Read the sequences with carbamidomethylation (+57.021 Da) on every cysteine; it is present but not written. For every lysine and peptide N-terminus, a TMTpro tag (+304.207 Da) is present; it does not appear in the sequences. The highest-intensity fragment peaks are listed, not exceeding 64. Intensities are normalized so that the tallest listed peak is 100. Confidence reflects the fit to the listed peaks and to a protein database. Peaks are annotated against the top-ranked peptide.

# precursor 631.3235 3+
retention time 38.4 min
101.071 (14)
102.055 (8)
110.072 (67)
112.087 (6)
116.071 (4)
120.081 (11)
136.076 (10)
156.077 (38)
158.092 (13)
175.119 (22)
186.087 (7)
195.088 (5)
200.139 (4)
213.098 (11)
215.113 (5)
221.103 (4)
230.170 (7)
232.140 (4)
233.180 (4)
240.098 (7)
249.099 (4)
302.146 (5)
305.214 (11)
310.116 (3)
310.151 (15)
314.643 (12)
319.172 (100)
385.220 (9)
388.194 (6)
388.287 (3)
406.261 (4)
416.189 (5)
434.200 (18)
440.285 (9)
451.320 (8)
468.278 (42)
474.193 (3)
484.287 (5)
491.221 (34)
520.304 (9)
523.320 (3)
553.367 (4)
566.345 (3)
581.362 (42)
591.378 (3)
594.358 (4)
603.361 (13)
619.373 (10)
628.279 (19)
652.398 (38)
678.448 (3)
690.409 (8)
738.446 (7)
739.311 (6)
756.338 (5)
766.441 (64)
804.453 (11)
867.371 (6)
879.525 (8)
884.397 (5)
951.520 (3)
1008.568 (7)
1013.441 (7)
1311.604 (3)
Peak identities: 101.071 immonium Q, 102.055 immonium E, 110.072 immonium H, 112.087 immonium R-NH3, 136.076 immonium Y, 158.092 y1-NH3, 175.119 y1, 186.087 int(AN), 195.088 int(HG), 215.113 y2-NH3, 232.140 y2, 302.146 y3-NH3, 305.214 cleaved tag, 310.116 int(HGN[+0.9840]), 314.643 y6²⁺, 319.172 y3, 416.189 y4-H2O, 434.200 y4, 440.285 a1, 468.278 b1, 474.193 y5-NH3, 491.221 y5, 553.367 a2, 581.362 b2, 628.279 y6, 652.398 b3, 738.446 a4, 739.311 y7-NH3, 756.338 y7, 766.441 b4, 867.371 y8-NH3, 879.525 b5, 884.397 y8, 1008.568 b6, 1013.441 y9, 1311.604 y12
Peptide call: YLANIEQQHGN[+0.9840]SGR (prob. 0.99)
Chemical formula: C74[13C]7H127N23[15N]2O27
Calculated monoisotopic mass: 1890.9509 Da
From protein: Nuclear pore complex protein Nup50 (NUP50, Q9UKX7)
Protein positions: 193-206
Protein's organism: Homo sapiens
Neutral mass: 1890.949 Da
Order not fixed by the main ion series: none

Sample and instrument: Sample: Homo sapiens. Recorded for this sample: strain: HEK293; material: cells; fraction: 8. Proteins were proteolysed with trypsin. The mass spectrometer used was Q Exactive, with HCD as the fragmentation method.